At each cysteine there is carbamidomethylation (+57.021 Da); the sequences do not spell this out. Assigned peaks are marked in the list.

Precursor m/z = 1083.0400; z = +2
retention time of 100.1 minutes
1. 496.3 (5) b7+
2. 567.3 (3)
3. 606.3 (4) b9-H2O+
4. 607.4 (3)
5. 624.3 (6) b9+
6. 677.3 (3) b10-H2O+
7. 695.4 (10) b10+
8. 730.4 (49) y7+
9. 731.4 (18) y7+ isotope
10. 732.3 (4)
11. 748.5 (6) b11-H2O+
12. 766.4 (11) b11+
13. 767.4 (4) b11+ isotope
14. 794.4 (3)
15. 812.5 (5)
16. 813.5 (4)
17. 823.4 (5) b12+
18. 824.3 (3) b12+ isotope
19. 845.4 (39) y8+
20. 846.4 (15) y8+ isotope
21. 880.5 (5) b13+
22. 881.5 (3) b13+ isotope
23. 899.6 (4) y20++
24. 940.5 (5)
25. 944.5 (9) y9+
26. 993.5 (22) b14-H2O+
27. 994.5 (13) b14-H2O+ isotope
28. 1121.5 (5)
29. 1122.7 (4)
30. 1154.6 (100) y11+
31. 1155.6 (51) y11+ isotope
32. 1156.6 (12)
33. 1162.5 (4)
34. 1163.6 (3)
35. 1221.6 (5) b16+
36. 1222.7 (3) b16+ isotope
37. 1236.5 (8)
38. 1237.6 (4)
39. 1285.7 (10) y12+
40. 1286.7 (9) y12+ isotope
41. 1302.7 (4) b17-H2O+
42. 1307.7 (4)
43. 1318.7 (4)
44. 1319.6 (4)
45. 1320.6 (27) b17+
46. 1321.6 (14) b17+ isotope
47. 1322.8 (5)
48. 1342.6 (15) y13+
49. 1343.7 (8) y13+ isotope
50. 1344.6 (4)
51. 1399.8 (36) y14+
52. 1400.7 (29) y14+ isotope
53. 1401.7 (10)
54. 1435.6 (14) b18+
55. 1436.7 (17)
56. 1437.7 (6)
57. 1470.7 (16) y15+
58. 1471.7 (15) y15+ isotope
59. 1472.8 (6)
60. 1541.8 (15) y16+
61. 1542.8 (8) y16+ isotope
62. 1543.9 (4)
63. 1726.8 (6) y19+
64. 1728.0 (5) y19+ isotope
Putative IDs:
#1 GAAPAAGGAAAGGMPLVDPNDSVAK, secure
Molecular formula: C91H149N27O32S
Share of listed intensity explained: 83%
Backbone bonds with an ion: 12 of 24
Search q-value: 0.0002
From protein: High-potential iron-sulfur protein (Bd1802, Q6MM43)
Taxon: Bdellovibrio bacteriovorus
Observed mass: 2164.065 Da

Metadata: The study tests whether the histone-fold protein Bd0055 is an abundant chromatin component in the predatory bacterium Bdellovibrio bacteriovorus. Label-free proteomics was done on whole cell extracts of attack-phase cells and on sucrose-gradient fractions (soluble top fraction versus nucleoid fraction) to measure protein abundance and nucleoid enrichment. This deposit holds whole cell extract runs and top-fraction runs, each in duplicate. The enzyme used for digestion was trypsin. The technique used to fragment the peptides was CID. The fragment scans are low resolution (about ±0.5 m/z).